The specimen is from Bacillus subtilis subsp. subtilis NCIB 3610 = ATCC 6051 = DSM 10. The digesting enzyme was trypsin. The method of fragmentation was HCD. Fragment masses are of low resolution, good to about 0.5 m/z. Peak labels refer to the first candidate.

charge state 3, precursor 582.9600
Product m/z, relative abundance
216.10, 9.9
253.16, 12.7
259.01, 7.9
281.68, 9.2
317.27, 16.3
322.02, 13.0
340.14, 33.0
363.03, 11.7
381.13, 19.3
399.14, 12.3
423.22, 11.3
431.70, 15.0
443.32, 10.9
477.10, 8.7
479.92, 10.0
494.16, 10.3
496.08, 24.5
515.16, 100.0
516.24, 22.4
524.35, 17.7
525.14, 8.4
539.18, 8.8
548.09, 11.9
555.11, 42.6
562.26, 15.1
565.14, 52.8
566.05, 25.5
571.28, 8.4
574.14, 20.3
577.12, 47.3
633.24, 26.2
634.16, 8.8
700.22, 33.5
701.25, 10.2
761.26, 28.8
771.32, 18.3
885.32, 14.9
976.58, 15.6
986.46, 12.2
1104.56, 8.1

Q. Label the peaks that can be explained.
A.
b2-H2O+ 253.16
b4++ 281.68
b5++ 317.27
b3-H2O+ or b6++ 381.13
b3+ 399.14
b7++ 431.70
y8++ 443.32
y9++ 494.16
y4+ 515.16
y4+ 13C 516.24
b9++ 524.35
b4+ 562.26
p-H2O+++ 577.12
b5+ 633.24
b5+ 13C 634.16
y6+ 700.22
y6+ 13C 701.25
b6+ 761.26
y7+ 771.32
y8+ 885.32
y9+ 986.46
b10+ 1104.56

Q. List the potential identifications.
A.
- RNQYAQTNAGKPQDR (confidence 99%)

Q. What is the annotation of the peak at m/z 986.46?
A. m/z 986.46 is labelled y9+, which refers to the last 9 residues (TNAGKPQDR), charge 1+.

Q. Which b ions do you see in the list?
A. b3, b4, b5, b6, b7, b9 and b10.

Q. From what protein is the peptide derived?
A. Toxin YeeF (yeeF, O31506), residues 559 to 573.

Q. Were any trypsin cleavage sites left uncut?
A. Total missed: 1 (after R1).